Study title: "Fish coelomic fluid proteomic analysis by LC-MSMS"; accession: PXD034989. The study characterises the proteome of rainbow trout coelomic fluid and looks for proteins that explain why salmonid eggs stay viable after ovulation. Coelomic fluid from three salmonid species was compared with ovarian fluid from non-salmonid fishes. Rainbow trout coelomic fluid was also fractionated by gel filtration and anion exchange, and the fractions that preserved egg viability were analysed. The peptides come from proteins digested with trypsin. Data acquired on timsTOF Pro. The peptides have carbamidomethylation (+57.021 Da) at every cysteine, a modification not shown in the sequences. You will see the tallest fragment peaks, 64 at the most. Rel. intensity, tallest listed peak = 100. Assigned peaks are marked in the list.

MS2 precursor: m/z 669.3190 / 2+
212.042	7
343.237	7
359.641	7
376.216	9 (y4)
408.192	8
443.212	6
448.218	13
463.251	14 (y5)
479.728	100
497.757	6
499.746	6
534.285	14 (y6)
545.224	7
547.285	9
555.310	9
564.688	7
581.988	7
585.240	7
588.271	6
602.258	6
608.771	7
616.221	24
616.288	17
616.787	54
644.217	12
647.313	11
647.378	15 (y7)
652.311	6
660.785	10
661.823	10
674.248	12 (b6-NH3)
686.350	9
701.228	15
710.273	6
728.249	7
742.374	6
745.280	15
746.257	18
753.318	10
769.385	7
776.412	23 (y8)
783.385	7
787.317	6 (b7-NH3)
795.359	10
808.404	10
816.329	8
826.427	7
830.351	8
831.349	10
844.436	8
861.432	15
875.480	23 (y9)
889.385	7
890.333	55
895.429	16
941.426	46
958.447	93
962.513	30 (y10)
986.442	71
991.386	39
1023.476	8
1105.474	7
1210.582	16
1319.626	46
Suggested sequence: QSCSVELASTAGK
P(correct): 90%
Lower-ranked matches: -
Modified residues: only the fixed ones
Theoretical neutral mass: 1336.6293 Da
Mass error: -4.4 ppm
Explained intensity: 13%
Measured neutral mass: 1336.623 Da
Order not shown by the fragments: Q1-C3, T10-K13